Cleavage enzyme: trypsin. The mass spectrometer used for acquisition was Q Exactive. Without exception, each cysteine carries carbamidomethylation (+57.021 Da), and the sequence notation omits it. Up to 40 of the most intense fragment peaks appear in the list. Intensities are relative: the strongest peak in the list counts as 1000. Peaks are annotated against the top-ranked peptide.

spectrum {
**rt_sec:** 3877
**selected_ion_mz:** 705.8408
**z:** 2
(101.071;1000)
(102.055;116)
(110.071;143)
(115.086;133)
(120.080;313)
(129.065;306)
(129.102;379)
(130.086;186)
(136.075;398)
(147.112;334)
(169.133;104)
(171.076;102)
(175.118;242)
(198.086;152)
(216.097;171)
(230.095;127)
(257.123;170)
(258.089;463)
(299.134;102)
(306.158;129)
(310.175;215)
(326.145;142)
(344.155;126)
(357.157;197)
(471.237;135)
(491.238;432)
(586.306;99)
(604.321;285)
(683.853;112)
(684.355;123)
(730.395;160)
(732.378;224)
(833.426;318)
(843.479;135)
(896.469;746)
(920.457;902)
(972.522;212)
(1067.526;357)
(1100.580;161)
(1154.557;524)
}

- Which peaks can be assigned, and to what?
  101.071 a2, 120.080 Imm-F, 129.065 b2, 175.118 y1, 198.086 internal QS-H2O, 216.097 internal QS, 257.123 b3, 306.158 y2, 326.145 b4-H2O, 344.155 b4, 491.238 y4, 604.321 y5, 732.378 y6, 833.426 y7, 1067.526 y9, 1154.557 y10

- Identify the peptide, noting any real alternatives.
  GAQSFSTQLGQMR
Estimated confidence: 0.99

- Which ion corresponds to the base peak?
  m/z 101.071 is assigned as a2, that is, the first 2 residues (GA), charge 1+, minus CO.

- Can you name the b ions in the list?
  b2, b3 and b4.

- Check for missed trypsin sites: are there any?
  No, none.